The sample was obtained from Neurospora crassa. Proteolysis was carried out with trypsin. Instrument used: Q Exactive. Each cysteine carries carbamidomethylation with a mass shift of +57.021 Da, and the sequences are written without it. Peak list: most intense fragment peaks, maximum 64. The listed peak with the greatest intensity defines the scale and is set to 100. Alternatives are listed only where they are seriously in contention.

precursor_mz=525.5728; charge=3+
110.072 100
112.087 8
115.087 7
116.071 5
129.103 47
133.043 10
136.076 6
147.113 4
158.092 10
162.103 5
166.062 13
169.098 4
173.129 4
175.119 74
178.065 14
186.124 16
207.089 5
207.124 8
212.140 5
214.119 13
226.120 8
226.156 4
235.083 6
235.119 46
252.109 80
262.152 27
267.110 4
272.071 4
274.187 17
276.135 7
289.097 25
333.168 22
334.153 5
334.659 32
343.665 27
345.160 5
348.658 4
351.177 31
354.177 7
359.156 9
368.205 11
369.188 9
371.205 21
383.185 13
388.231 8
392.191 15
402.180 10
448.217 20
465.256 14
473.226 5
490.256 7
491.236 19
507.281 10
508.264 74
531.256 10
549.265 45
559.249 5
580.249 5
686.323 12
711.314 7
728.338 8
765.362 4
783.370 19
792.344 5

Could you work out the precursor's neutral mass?
It comes to 1573.697 Da, via (m/z − 1.00728) × 3.

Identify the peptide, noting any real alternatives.
1) CQIM[Oxidation]KDPHTGESR 0.99

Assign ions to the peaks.
m/z 110.072: imm(H)
m/z 112.087: imm(R-NH3)
m/z 133.043: a1
m/z 158.092: y1-NH3
m/z 175.119: y1
m/z 207.124: PH-CO internal
m/z 235.119: PH internal
m/z 262.152: y2
m/z 272.071: b2-NH3
m/z 289.097: b2
m/z 334.659: y6-H2O 2+
m/z 343.665: y6 2+
m/z 383.185: y7-H2O 2+
m/z 392.191: y7 2+
m/z 402.180: b3
m/z 448.217: y4
m/z 531.256: y5-H2O
m/z 549.265: y5
m/z 686.323: y6
m/z 728.338: b6-CH4SO
m/z 765.362: y7-H2O
m/z 783.370: y7
m/z 792.344: b6